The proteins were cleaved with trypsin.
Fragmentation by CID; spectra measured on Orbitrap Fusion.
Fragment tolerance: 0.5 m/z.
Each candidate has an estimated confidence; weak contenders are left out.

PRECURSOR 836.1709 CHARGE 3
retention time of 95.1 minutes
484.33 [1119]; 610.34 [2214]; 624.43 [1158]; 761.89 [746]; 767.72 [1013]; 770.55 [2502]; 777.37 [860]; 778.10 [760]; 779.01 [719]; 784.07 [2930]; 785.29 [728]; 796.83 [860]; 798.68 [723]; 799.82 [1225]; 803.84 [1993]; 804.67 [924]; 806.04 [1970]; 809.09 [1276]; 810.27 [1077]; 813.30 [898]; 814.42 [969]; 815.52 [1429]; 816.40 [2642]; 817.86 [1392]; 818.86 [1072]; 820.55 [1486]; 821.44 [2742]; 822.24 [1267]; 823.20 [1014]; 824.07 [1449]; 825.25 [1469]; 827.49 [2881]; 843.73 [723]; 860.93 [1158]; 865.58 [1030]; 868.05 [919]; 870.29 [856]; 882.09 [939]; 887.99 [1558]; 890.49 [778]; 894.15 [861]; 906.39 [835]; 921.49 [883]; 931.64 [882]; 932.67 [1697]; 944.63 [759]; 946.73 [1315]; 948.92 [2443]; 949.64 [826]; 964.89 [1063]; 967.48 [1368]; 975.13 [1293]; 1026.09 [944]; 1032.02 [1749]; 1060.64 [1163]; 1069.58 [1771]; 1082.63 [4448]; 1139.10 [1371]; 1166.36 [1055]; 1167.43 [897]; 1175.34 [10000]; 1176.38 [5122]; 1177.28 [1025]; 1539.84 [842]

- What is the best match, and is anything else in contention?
  [TMT6plex]-ITGYIIK[TMT6plex]YEK[TMT6plex]PGSPPR (confident)

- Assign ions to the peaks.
  y7²⁺ or b3-NH3 at 484.33 | y6 at 610.34 | b7²⁺ at 624.43 | b9²⁺ at 770.55 | b5 at 777.37 | b15³⁺ at 778.10 | y10²⁺ at 809.09 | y11²⁺ at 865.58 | b6 at 890.49 | y7 at 967.48 | b12²⁺ at 1026.09 | y14²⁺ at 1032.02 | b13²⁺ at 1069.58 | y15²⁺ at 1082.63 | b9 at 1539.84

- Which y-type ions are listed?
  y6, y7, y10, y11, y14 and y15.

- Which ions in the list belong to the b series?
  b5, b6, b7, b9, b12, b13 and b15.

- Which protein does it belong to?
  Fibronectin (FN1, P02751), residues 2021 to 2036.